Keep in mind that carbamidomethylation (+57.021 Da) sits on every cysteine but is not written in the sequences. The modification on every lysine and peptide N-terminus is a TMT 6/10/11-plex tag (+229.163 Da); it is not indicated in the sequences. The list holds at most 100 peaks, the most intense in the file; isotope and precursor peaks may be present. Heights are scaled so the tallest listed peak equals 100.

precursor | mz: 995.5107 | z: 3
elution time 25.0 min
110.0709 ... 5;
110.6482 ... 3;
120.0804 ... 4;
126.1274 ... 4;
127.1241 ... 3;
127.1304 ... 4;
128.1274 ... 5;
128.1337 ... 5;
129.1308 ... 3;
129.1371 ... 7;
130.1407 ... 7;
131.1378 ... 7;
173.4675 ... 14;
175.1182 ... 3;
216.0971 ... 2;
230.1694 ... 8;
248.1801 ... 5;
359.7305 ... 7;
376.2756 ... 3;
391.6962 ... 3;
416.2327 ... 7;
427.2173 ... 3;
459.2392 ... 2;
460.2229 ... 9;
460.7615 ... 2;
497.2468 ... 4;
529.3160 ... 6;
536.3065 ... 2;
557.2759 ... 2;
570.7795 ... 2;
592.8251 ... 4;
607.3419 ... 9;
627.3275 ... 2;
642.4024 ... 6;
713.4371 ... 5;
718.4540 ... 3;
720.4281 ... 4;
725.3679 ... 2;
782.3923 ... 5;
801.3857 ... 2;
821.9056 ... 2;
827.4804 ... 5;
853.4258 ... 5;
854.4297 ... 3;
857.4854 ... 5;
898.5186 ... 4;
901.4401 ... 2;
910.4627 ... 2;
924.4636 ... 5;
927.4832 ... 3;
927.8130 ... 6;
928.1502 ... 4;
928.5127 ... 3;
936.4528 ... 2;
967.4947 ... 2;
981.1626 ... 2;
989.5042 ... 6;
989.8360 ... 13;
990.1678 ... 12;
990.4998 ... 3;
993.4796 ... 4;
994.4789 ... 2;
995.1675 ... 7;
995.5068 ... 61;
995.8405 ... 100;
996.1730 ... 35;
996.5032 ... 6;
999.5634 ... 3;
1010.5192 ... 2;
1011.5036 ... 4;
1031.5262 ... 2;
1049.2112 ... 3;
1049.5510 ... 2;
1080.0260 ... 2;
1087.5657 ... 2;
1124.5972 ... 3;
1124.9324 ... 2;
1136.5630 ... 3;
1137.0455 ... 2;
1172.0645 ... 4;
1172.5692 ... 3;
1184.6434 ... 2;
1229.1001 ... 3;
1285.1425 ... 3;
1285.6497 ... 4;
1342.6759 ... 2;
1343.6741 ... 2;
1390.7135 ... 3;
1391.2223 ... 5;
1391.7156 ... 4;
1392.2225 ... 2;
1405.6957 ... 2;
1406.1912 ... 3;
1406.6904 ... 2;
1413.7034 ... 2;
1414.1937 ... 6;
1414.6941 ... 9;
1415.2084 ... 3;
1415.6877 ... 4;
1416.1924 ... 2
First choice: ADILANATNATGSSNTGFESDWKR
How sure: 99%
Other candidates: nothing close
Formula: C122[13C]8H204N34[15N]2O44; Calculated mass: 2983.5041 Da; Mass error: +2.1 ppm; Share of listed intensity explained: 63%; Bond coverage: 15 of 23; Protein: Uncharacterized protein (CTHT_0069290, G0SHA3); Residues: 153-176; Measured neutral mass: 2983.510 Da
Annotation: prec+++ isotope 995.8405; prec+++ 995.5068; prec+++ 2nd isotope 996.1730; prec-NH3+++ 989.8360; prec-NH3+++ isotope 990.1678; cleaved tag 230.1694; y3++ 359.7305; reporter ion 131.1378; reporter ion 130.1407; reporter ion 129.1371; b2 416.2327; prec-H2O+++ 989.5042; prec+++ 3rd isotope 996.5032; b3 529.3160; b4 642.4024; reporter ion 128.1274; b6 827.4804; b5 713.4371; reporter ion 128.1337; imm. F 120.0804; reporter ion 127.1304; y16++ 993.4796; b7 898.5186; y22++ isotope 1285.6497; reporter ion 126.1274; y20++ 1172.0645; reporter ion 129.1308; y1 175.1182; reporter ion 127.1241; y3 718.4540; y20++ isotope 1172.5692; y22++ 1285.1425; prec-NH3+++ 2nd isotope 990.4998; b8 999.5634; y15++ 936.4528; b10 1184.6434; y8++ 627.3275; y5++ 460.7615; y23++ 1342.6759; y12++ 821.9056

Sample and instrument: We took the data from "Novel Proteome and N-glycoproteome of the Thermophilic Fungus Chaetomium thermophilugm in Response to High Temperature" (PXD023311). Biological source: Thermochaetoides thermophila. The sample was digested using trypsin. Peptides were fragmented with HCD and the spectra were recorded on Q Exactive Plus.